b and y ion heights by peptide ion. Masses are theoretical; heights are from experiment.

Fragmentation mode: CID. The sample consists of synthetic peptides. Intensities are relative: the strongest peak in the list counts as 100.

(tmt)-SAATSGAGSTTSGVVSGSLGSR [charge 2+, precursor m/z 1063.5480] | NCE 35
> 317.202 (I=21) = b1
> 319.172 (I=4) = y3
> 388.239 (I=30) = b2
> 432.257 (I=11) = y4
> 459.276 (I=55) = b3
> 503.270 (I=4) = y11^2
> 519.289 (I=6) = y5
> 553.794 (I=2) = y12^2
> 560.324 (I=55) = b4
> 576.310 (I=21) = y6
> 604.318 (I=6) = y13^2
> 647.356 (I=34) = b5
> 647.833 (I=6) = y14^2
> 663.342 (I=77) = y7
> 676.344 (I=4) = y15^2
> 704.378 (I=45) = b6
> 711.863 (I=6) = y16^2
> 740.374 (I=4) = y17^2
> 762.410 (I=60) = y8
> 775.415 (I=70) = b7
> 832.436 (I=34) = b8
> 834.413 (I=15) = y19^2
> 861.479 (I=15) = y9
> 869.932 (I=9) = y20^2
> 905.451 (I=9) = y21^2
> 918.500 (I=47) = y10
> 919.468 (I=57) = b9
> 1005.532 (I=55) = y11
> 1020.516 (I=49) = b10
> 1106.580 (I=53) = y12
> 1121.564 (I=26) = b11
> 1207.628 (I=53) = y13
> 1208.596 (I=45) = b12
> 1265.617 (I=30) = b13
> 1294.660 (I=32) = y14
> 1351.681 (I=100) = y15
> 1364.686 (I=53) = b14
> 1422.718 (I=26) = y16
> 1463.754 (I=55) = b15
> 1479.740 (I=74) = y17
> 1550.786 (I=23) = b16
> 1566.772 (I=72) = y18
> 1607.807 (I=9) = b17
> 1667.819 (I=74) = y19
> 1694.839 (I=11) = b18
> 1738.857 (I=28) = y20
> 1807.923 (I=2) = b19
> 1809.894 (I=19) = y21
> 1951.977 (I=19) = b21

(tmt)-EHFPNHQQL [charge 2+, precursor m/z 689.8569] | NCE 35
> 359.213 (I=8) = b1
> 370.700 (I=8) = b4^2
> 388.219 (I=2) = y3
> 496.272 (I=41) = b2
> 525.278 (I=10) = y4
> 560.280 (I=100) = b7^2
> 624.310 (I=71) = b8^2
> 639.321 (I=3) = y5
> 643.340 (I=54) = b3
> 736.374 (I=32) = y6
> 740.393 (I=2) = b4
> 854.436 (I=17) = b5
> 883.442 (I=10) = y7
> 991.495 (I=30) = b6
> 1020.501 (I=5) = y8
> 1119.553 (I=8) = b7

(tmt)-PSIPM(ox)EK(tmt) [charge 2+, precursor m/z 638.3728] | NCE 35
> 376.276 (I=29) = y1
> 414.255 (I=43) = b2
> 527.339 (I=100) = b3
> 749.406 (I=86) = y4

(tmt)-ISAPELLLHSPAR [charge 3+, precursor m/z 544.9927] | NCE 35
> 175.119 (I=3) = y1
> 284.154 (I=24) = y5^2
> 340.696 (I=13) = y6^2
> 343.254 (I=17) = b1
> 397.238 (I=10) = y7^2
> 430.241 (I=1) = y4
> 430.286 (I=62) = b2
> 453.780 (I=27) = y8^2
> 501.323 (I=13) = b3
> 567.300 (I=100) = y5
> 602.346 (I=18) = y11^2
> 645.862 (I=15) = y12^2
> 680.384 (I=37) = y6
> 727.419 (I=55) = b5
> 729.930 (I=9) = b12^2
> 793.468 (I=9) = y7
> 840.503 (I=45) = b6
> 906.552 (I=2) = y8
> 953.587 (I=22) = b7
> 1066.671 (I=21) = b8

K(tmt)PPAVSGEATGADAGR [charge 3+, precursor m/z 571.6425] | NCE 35
> 175.119 (I=7) = y1
> 232.140 (I=3) = y2
> 245.124 (I=2) = y5^2
> 273.635 (I=4) = y6^2
> 303.178 (I=31) = y3
> 312.208 (I=17) = b4^2
> 324.159 (I=3) = y7^2
> 359.678 (I=4) = y8^2
> 361.742 (I=60) = b5^2
> 405.258 (I=15) = b6^2
> 418.204 (I=13) = y4
> 424.199 (I=8) = y9^2
> 433.768 (I=15) = b7^2
> 452.710 (I=6) = y10^2
> 455.318 (I=3) = b2
> 489.242 (I=34) = y5
> 496.226 (I=10) = y11^2
> 498.290 (I=68) = b8^2
> 533.808 (I=100) = b9^2
> 545.760 (I=23) = y12^2
> 546.263 (I=83) = y6
> 552.371 (I=25) = b3
> 581.278 (I=5) = y13^2
> 584.332 (I=24) = b10^2
> 612.843 (I=16) = b11^2
> 623.408 (I=14) = b4
> 629.805 (I=6) = y14^2
> 647.311 (I=84) = y7
> 648.361 (I=29) = b12^2
> 678.331 (I=12) = y15^2
> 705.875 (I=58) = b13^2
> 718.348 (I=58) = y8
> 722.476 (I=11) = b5
> 741.393 (I=10) = b14^2
> 769.904 (I=14) = b15^2
> 809.508 (I=4) = b6
> 847.390 (I=13) = y9
> 866.530 (I=2) = b7
> 904.412 (I=22) = y10
> 991.444 (I=31) = y11
> 995.572 (I=5) = b8
> 1090.512 (I=5) = y12

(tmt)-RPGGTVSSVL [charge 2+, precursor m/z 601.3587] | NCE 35
> 231.170 (I=2) = y2
> 349.711 (I=3) = b5^2
> 386.271 (I=11) = b1
> 399.245 (I=3) = b6^2
> 442.761 (I=11) = b7^2
> 486.277 (I=98) = b8^2
> 535.811 (I=100) = b9^2
> 698.415 (I=1) = b5
> 797.483 (I=5) = b6
> 816.446 (I=8) = y9
> 884.515 (I=4) = b7
> 971.547 (I=13) = b8
> 1070.616 (I=3) = b9

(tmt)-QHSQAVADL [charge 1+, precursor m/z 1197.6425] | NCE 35
> 358.229 (I=1) = b1
> 495.288 (I=8) = b2
> 582.320 (I=6) = b3
> 710.378 (I=18) = b4
> 781.415 (I=33) = b5
> 840.421 (I=9) = y8
> 880.484 (I=63) = b6
> 951.521 (I=34) = b7
> 1066.548 (I=100) = b8

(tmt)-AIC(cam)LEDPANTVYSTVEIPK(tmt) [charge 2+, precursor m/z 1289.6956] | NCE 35
> 376.276 (I=3) = y1
> 414.291 (I=4) = b2
> 473.328 (I=36) = y2
> 574.322 (I=6) = b3
> 586.413 (I=6) = y3
> 687.406 (I=4) = b4
> 715.455 (I=6) = y4
> 775.935 (I=6) = y12^2
> 814.524 (I=3) = y5
> 816.449 (I=11) = b5
> 915.571 (I=4) = y6
> 931.476 (I=100) = b6
> 946.496 (I=2) = y15^2
> 1002.603 (I=10) = y7
> 1028.528 (I=2) = b7
> 1099.566 (I=6) = b8
> 1139.596 (I=1) = y18^2
> 1165.667 (I=12) = y8
> 1213.608 (I=5) = b9
> 1264.735 (I=4) = y9
> 1314.656 (I=2) = b10
> 1365.783 (I=3) = y10
> 1413.724 (I=7) = b11
> 1479.826 (I=3) = y11
> 1576.788 (I=7) = b12
> 1647.916 (I=38) = y13
> 1663.820 (I=2) = b13
> 1762.943 (I=7) = y14
> 1764.868 (I=2) = b14
> 1863.936 (I=3) = b15
> 1992.979 (I=11) = b16

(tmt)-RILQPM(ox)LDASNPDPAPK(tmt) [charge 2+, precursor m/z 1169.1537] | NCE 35
> 376.276 (I=3) = y1
> 473.328 (I=41) = y2
> 612.439 (I=1) = b3
> 641.418 (I=97) = y4
> 642.371 (I=24) = b9^2
> 740.498 (I=7) = b4
> 848.948 (I=4) = b13^2
> 853.498 (I=6) = y6
> 932.993 (I=1) = b15^2
> 1097.670 (I=1) = b7
> 1125.610 (I=23) = y9
> 1212.697 (I=17) = b8
> 1484.809 (I=6) = b11
> 1597.809 (I=4) = y13
> 1696.889 (I=100) = b13
> 1864.979 (I=8) = b15

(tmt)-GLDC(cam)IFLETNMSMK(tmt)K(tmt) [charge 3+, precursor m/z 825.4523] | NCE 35
> 287.192 (I=5) = b1
> 367.270 (I=3) = y2^2
> 376.276 (I=31) = y1
> 400.276 (I=8) = b2
> 432.791 (I=7) = y3^2
> 476.307 (I=11) = y4^2
> 515.303 (I=69) = b3
> 541.827 (I=16) = y5^2
> 598.848 (I=10) = y6^2
> 649.372 (I=44) = y7^2
> 675.333 (I=25) = b4
> 713.894 (I=13) = y8^2
> 733.534 (I=18) = y2
> 770.436 (I=13) = y9^2
> 788.417 (I=44) = b5
> 843.970 (I=23) = y10^2
> 864.574 (I=16) = y3
> 900.512 (I=11) = y11^2
> 935.486 (I=43) = b6
> 951.606 (I=33) = y4
> 980.527 (I=100) = y12^2
> 1038.041 (I=21) = y13^2
> 1048.570 (I=26) = b7
> 1050.041 (I=36) = b14^2
> 1082.647 (I=18) = y5
> 1094.583 (I=7) = y14^2
> 1177.612 (I=59) = b8
> 1196.690 (I=11) = y6
> 1278.660 (I=3) = b9
> 1297.737 (I=13) = y7
> 1392.703 (I=3) = b10
> 1426.780 (I=8) = y8
> 1523.744 (I=3) = b11
> 1539.864 (I=3) = y9
> 1686.932 (I=3) = y10

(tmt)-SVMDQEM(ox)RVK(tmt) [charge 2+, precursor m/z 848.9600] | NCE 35
> 518.295 (I=20) = y6^2
> 662.338 (I=100) = b4
> 778.481 (I=20) = y4
> 919.439 (I=40) = b6
> 1035.582 (I=60) = y6

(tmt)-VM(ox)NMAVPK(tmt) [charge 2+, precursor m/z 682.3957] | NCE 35
> 329.239 (I=10) = b1
> 376.276 (I=20) = y1
> 473.328 (I=100) = y2
> 572.397 (I=20) = y3
> 643.434 (I=20) = y4
> 721.357 (I=20) = b4
> 792.395 (I=20) = b5
> 891.463 (I=50) = b6